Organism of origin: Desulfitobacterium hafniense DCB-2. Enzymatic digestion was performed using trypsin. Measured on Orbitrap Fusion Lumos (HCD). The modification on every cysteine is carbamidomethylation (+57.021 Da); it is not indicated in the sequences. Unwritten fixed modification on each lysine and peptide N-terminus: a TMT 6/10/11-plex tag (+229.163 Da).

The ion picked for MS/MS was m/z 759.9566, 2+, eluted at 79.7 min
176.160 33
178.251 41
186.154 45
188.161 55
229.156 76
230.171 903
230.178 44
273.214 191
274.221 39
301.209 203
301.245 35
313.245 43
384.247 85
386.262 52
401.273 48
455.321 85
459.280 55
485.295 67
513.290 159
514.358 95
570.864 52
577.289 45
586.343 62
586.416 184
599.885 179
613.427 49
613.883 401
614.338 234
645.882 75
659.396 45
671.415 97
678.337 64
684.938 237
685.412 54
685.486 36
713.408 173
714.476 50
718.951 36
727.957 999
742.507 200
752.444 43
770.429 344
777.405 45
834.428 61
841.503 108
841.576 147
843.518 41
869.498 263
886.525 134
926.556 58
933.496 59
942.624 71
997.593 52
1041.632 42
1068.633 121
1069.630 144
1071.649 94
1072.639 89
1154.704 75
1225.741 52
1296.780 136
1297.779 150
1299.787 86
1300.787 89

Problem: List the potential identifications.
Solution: AM[Oxidation]ETVGVKPL
How sure: 0.99

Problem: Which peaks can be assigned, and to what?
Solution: y2 229.156, tag ion 230.171, a1 273.214, b1 301.209, b2-CH4SO 384.247, b3-CH4SO 513.290, b3 577.289, y3 586.416, b4-CH4SO 614.338, b8(2+) 645.882, b4 678.337, y4 685.486, b5-CH4SO 713.408, p-CH4SO(2+) 727.957, y5 742.507, b6-CH4SO 770.429, b5 777.405, b6 834.428, y6 841.576, b7-CH4SO 869.498, b7 933.496, y7 942.624, y9-CH4SO 1154.704

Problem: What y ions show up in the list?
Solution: y2, y3, y4, y5, y6 and y7.

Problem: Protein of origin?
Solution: Peptidase T (pepT, B8G1J0), residues 339 to 348.